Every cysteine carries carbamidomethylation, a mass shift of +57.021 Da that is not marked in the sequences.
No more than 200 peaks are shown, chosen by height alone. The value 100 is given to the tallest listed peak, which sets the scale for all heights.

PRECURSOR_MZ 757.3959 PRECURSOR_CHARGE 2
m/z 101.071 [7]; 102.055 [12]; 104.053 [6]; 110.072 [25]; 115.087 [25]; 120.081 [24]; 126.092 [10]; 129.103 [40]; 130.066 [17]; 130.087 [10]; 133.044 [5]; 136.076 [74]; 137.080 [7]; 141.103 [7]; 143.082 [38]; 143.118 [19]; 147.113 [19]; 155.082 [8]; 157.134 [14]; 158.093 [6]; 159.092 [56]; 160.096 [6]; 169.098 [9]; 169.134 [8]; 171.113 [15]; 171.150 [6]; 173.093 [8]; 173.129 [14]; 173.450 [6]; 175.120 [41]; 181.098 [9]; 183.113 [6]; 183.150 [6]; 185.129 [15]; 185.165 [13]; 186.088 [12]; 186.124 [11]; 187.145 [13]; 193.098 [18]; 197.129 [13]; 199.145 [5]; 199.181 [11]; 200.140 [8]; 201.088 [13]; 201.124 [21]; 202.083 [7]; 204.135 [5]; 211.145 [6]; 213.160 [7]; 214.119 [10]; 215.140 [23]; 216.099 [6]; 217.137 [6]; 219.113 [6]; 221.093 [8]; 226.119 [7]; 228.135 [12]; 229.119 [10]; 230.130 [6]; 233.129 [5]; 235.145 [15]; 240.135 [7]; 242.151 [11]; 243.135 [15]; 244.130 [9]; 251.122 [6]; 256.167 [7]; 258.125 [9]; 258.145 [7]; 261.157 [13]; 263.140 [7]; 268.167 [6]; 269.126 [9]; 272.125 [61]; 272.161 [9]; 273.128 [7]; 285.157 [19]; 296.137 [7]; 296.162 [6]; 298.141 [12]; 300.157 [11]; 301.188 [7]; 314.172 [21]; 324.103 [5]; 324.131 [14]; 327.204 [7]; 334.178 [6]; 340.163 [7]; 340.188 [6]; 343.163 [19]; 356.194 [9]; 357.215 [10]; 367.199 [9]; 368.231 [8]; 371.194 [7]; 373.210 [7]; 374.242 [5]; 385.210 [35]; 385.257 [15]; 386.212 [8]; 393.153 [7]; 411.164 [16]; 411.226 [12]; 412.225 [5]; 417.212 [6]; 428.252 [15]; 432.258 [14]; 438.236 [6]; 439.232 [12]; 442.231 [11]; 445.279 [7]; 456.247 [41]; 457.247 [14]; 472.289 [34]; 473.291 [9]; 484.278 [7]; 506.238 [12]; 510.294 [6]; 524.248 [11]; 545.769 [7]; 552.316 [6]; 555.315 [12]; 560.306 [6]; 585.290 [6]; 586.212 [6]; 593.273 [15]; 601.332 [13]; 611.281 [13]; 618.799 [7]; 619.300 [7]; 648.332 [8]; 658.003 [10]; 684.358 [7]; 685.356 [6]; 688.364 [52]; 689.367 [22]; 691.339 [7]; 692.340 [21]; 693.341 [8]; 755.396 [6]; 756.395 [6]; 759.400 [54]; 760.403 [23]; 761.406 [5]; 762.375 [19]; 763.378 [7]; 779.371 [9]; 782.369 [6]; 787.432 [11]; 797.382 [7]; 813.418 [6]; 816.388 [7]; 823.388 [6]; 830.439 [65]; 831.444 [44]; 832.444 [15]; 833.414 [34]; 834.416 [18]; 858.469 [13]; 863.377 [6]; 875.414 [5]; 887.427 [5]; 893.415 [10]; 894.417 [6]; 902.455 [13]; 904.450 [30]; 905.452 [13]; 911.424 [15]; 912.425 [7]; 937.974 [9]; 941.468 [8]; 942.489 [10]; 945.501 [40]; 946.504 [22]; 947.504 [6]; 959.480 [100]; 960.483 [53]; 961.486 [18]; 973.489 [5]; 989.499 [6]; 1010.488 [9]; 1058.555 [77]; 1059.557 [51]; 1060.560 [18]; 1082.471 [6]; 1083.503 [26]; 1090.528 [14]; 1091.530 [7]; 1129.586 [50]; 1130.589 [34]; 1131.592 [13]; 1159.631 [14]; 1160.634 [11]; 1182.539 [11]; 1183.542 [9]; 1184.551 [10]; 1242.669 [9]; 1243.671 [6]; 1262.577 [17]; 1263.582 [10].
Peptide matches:
* AAELAVEAASESPLR, probability 99%
Elemental formula: C64H108N18O24; Bonds covered: 12 of 14; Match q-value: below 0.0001; Neutral mass: 1512.777 Da
Peak identities: 102.055 [imm. E], 115.087 [a2], 143.082 [b2], 158.093 [y1-NH3], 175.120 [y1], 244.130 [a3], 272.125 [b3], 273.128 [b3 M+1], 296.162 [int AEL-H2O], 300.157 [int AVE], 314.172 [int AEL], 357.215 [a4], 367.199 [b4-H2O], 368.231 [y3-NH3], 371.194 [int AVEA], 385.210 [b4], 385.257 [y3], 386.212 [b4 M+1], 428.252 [a5], 438.236 [b5-H2O], 456.247 [b5], 457.247 [b5 M+1], 472.289 [y4], 473.291 [y4 M+1], 555.315 [b6], 601.332 [y5], 684.358 [b7], 688.364 [y6], 689.367 [y6 M+1], 755.396 [b8], 756.395 [b8 M+1], 759.400 [y7], 760.403 [y7 M+1], 761.406 [y7 M+2], 813.418 [y8-NH3], 830.439 [y8], 831.444 [y8 M+1], 832.444 [y8 M+2], 941.468 [y9-H2O], 959.480 [y9], 960.483 [y9 M+1], 961.486 [y9 M+2], 1058.555 [y10], 1059.557 [y10 M+1], 1060.560 [y10 M+2], 1129.586 [y11], 1130.589 [y11 M+1], 1131.592 [y11 M+2], 1242.669 [y12], 1243.671 [y12 M+1]

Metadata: Protease: trypsin. MS/MS on Orbitrap Fusion Lumos, fragmentation by HCD.